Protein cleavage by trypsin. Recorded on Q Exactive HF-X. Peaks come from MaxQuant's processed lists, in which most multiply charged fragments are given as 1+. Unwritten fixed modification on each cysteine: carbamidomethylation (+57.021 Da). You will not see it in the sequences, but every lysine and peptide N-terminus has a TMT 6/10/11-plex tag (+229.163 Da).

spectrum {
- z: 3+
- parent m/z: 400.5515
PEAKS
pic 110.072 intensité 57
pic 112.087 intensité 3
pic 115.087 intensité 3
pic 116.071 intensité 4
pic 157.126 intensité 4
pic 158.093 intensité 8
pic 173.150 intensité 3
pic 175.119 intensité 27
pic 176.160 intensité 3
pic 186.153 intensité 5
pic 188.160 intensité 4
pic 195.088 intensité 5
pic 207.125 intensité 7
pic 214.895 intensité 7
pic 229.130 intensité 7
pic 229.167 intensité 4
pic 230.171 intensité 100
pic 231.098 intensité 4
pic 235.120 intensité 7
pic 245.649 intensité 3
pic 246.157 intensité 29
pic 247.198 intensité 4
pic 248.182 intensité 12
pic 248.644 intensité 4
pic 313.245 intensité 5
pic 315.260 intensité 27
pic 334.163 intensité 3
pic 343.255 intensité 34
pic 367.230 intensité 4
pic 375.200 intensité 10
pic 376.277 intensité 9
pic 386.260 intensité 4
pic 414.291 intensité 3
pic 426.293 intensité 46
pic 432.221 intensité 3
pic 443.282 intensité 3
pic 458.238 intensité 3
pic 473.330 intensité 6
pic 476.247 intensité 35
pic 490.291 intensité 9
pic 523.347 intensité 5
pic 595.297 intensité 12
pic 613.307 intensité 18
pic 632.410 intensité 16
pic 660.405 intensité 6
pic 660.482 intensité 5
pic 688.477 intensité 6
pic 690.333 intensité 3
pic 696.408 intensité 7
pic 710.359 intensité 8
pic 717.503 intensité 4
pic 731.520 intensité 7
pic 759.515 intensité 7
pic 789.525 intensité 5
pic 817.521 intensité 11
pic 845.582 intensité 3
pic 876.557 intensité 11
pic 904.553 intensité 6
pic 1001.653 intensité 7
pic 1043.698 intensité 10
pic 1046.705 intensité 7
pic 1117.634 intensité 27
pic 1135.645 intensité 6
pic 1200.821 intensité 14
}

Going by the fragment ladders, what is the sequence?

With m/z 400.5515 and charge 3+, the precursor has a neutral mass of 1198.633 Da.

y-ion ladder, read starting at the C-terminus, from H2O plus a proton (19.018):
y1 175.119: +156.101 = R
y2 246.157: +71.038 = A
y3 375.200: +129.043 = E
y4 476.247: +101.047 = T
y5 613.307: +137.060 = H
y6 710.359: +97.052 = P
From the final y ion to the whole peptide (MH+): 489.28 = a gap that fits L/I + M(+15.99), or P + Y, after taking off the terminal +229.16 (order open)

Reading the b ions from the N-terminus, with a proton (1.007) as the start:
b1 343.255: +342.248 = L/I with the terminal +229.16
b2 490.291: +147.036 = M(+15.99)

The spectrum matches IM(ox)PHTEAR, whose calculated mass is 1198.633 Da. The masses do not tell L from I, so that choice is not read from the ladders.

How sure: very strong, 99%
Peak assignments: imm. H at 110.072, imm. R-NH3 at 112.087, y1-NH3+ at 158.093, y1+ at 175.119, y2-NH3+ at 229.130, intact tag at 230.171, y2+ at 246.157, a1+ at 315.260, b1+ at 343.255, y3+ at 375.200, b2-CH4SO+ at 426.293, y4-H2O+ at 458.238, y4+ at 476.247, b2+ at 490.291, b3-CH4SO+ at 523.347, y5-H2O+ at 595.297, y5+ at 613.307, b4-CH4SO+ at 660.405, y6+ at 710.359